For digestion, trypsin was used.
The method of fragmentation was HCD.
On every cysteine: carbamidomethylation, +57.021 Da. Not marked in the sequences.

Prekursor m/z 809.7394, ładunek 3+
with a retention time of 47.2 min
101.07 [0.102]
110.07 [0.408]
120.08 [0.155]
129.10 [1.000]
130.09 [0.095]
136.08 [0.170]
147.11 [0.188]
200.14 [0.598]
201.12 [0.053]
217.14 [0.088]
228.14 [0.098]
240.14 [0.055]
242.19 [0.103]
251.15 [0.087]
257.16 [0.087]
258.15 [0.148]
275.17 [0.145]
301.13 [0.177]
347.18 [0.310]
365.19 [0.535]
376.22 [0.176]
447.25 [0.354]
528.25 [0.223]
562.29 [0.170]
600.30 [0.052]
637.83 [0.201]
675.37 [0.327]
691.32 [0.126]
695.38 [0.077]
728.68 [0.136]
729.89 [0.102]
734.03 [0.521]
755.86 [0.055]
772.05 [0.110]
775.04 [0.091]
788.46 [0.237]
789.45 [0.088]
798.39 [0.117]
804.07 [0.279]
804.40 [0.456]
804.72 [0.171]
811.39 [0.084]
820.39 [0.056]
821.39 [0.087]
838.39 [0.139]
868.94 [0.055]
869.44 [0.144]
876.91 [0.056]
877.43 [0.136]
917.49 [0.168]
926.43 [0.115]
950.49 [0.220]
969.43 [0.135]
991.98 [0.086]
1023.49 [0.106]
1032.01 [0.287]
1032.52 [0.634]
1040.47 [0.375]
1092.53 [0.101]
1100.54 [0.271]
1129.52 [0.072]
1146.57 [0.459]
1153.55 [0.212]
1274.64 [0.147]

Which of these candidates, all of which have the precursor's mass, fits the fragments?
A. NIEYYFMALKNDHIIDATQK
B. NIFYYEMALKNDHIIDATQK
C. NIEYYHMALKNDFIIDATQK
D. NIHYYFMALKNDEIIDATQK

It is D, NIHYYFMALKNDEIIDATQK. Series b and y, matched ions: 11 for A, 11 for B, 11 for C and 28 for D.

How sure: 99%
Annotation:
y1 +K	147.11
y2 +Q	275.17
y3 +T	376.22
y4 +A	447.25
y5 +D	562.29
y6 +I	675.37
y7 +I	788.46
y8 +E	917.49
y9 +D	1032.52
y10 +N	1146.57
y11 +K	1274.64
y11²⁺	637.83
y13²⁺ +AL	729.89
y15²⁺ +FM	868.94
y16²⁺ +Y	950.49
y17²⁺ +Y	1032.01
y18²⁺ +H	1100.54
y18³⁺	734.03
b2 +NI	228.14
b3 +H	365.19
b4 +Y	528.25
b5 +Y	691.32
b6 +F	838.39
b7 +M	969.43
b8 +A	1040.47
b9 +L	1153.55
b12²⁺ +KND	755.86
b13²⁺ +E	820.39
b14²⁺ +I	876.91
y1-H2O	129.10
y1-NH3	130.09
y2-H2O	257.16
y2-NH3	258.15
y10-NH3	1129.52
y17-NH3²⁺	1023.49
b3-H2O	347.18
b13-H2O²⁺	811.39
a2	200.14
precursor-NH3³⁺	804.07
internal LK	242.19
internal IH	251.15
internal HY	301.13
immonium Q	101.07
immonium H	110.07
immonium F	120.08
immonium Y	136.08
precursor-NH3³⁺ 13C	804.40